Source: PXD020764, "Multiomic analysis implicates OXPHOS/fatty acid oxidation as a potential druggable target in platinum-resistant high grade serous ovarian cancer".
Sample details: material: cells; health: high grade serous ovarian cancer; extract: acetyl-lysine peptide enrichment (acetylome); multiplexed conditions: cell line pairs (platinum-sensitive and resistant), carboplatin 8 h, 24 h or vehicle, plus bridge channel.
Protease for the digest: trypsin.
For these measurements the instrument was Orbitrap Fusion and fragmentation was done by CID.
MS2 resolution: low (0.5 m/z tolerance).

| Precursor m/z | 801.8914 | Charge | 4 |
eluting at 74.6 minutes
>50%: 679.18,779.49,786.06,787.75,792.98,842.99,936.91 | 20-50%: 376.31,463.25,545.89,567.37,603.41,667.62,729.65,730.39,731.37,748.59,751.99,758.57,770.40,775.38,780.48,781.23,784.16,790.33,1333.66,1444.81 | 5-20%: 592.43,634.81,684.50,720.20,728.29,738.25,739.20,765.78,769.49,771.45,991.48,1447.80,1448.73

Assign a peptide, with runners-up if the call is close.
[TMT6plex]-MEAK[Acetyl]MEVDQPEPADTQPEDISESK[TMT6plex], confident

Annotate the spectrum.
376.31 is y1, 463.25 is y2, 545.89 is b7 2+, 567.37 is y8 2+, 592.43 is y3, 603.41 is b8 2+, 667.62 is b9 2+, 679.18 is y4, 731.37 is b4, 775.38 is y5-NH3 or y12 2+, 936.91 is y15 2+, 991.48 is b6, 1333.66 is b9

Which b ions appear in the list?
b4, b6, b7, b8 and b9.

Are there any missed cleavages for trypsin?
Missed sites: 0.